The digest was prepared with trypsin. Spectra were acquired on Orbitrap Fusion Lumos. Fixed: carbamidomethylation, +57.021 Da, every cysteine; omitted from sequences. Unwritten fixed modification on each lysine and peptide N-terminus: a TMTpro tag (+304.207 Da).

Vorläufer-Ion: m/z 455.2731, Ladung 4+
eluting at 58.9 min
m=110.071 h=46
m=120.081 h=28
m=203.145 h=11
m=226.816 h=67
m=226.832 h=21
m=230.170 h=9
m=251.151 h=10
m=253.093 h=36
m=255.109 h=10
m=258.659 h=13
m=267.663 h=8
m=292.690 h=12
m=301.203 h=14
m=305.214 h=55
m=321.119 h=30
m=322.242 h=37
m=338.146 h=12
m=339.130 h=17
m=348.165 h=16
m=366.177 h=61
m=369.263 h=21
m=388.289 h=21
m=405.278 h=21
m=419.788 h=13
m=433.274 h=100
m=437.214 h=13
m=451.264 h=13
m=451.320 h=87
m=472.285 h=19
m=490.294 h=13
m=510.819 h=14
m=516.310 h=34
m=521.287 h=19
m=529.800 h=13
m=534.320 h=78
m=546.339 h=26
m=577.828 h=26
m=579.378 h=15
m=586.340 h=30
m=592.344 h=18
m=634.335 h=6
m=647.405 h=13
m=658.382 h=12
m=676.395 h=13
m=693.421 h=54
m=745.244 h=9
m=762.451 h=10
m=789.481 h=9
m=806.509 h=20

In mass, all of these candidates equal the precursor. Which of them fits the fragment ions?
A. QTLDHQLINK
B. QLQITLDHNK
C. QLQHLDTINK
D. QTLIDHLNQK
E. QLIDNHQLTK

Choice D, QTLIDHLNQK. Matched b and y fragment ions: 6 for A, 3 for B, 3 for C, 10 for D and 3 for E.

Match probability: 99%
Assigned peaks:
ion	m/z
Imm-H	110.07
int HL	251.15
int DH	253.09
tag ion	305.21
int IDH	366.18
a1	405.28
b1	433.27
y1	451.32
y5 2+	472.29
b2-H2O	516.31
y6-NH3 2+	521.29
y6 2+	529.80
b2	534.32
y7-NH3 2+	577.83
y2	579.38
y7 2+	586.34
b3	647.41
y3-NH3	676.40
y3	693.42
y4-NH3	789.48
y4	806.51